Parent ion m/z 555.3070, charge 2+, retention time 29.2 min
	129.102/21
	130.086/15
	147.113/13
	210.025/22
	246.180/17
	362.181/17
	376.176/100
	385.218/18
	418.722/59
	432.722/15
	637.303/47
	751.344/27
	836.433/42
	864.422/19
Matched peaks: 147.113 y1, 246.180 y2, 385.218 b3, 637.303 b5, 751.344 b6, 376.176 b6++, 864.422 b7, 432.722 b7++, 129.102 y1-H2O, 130.086 y1-NH3, 836.433 a7
Rank 1: RLDHDNIVK
Chance of being right: 99%
Calculated mass: 1108.5989 Da
Precursor mass error: +0.5 ppm
Share of listed intensity explained: 77%
Bonds covered: 5 of 8
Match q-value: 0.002
Order taken from the database: R1-D3, H4-D5

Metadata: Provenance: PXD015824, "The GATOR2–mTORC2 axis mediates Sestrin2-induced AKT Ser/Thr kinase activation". The sample comes from Homo sapiens. The sample: strain: HepG2; material: cell lysate; extract: anti-Flag pull-down; time: 24 h after adenovirus. Proteins were subjected to digestion with trypsin. Fragmentation: HCD; instrument: Orbitrap Fusion.